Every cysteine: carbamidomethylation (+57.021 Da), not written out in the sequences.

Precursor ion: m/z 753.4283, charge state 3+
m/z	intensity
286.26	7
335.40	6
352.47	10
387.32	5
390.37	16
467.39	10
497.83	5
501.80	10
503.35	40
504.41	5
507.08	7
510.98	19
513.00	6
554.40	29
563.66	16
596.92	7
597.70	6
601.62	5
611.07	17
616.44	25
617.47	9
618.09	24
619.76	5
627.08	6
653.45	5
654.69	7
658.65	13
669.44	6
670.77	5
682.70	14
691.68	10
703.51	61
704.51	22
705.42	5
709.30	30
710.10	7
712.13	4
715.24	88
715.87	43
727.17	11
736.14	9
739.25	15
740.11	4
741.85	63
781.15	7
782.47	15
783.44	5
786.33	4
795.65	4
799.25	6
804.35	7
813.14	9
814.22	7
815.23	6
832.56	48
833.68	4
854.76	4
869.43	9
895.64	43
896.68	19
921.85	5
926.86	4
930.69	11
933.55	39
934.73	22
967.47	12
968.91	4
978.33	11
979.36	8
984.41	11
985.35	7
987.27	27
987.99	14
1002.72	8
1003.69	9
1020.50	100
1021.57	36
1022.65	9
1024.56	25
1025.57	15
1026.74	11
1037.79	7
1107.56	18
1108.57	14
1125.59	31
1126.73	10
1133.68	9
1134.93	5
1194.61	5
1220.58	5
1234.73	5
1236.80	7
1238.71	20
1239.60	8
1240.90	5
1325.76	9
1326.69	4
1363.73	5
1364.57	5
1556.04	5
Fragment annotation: {"335.40": "b6++", "352.47": "y6++", "390.37": "y3+", "467.39": "y8++", "503.35": "y4+", "504.41": "y4+ isotope", "510.98": "y9++", "513.00": "b9++", "554.40": "b10-H2O++", "563.66": "b10++", "611.07": "b11-H2O++", "616.44": "y5+", "617.47": "y5+ isotope", "618.09": "y11++", "658.65": "y17+++", "669.44": "b6+", "682.70": "y12++", "691.68": "y18+++", "703.51": "y6+", "704.51": "y6+ isotope", "715.24": "y19+++", "739.25": "y13++", "782.47": "b7+", "783.44": "b7+ isotope", "795.65": "y14++", "813.14": "b15-H2O++", "832.56": "y7+", "833.68": "y7+ isotope", "895.64": "b8+", "896.68": "b8+ isotope", "930.69": "y16++", "933.55": "y8+", "934.73": "y8+ isotope", "987.27": "y17++", "1020.50": "y9+", "1021.57": "y9+ isotope", "1024.56": "b9+", "1025.57": "b9+ isotope", "1125.59": "b10+", "1126.73": "b10+ isotope", "1133.68": "y10+", "1234.73": "y11+", "1238.71": "b11+", "1239.60": "b11+ isotope", "1325.76": "b12+", "1326.69": "b12+ isotope", "1363.73": "y12+", "1364.57": "y12+ isotope"}
Best hit: DAVLNRLIETLSTESILSKR
Match confidence: 85%
Could also be: DAVINRLIETLSTESILSKR (prob. 15%)
Modified residues: none; Molecular formula: C97H172N28O33; Calculated monoisotopic mass: 2257.2642 Da; Mass error: -0.5 ppm; Explained intensity: 67%; Backbone bonds with an ion: 16 of 19; Neutral mass: 2257.263 Da; Order taken from the database: N5-R6, S18-R20

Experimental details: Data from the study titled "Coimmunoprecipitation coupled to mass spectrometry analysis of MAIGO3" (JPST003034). Source organism: Arabidopsis thaliana. The proteins had been digested by trypsin. Acquired on LTQ Orbitrap. Fragment masses are of low resolution, good to about 0.5 m/z.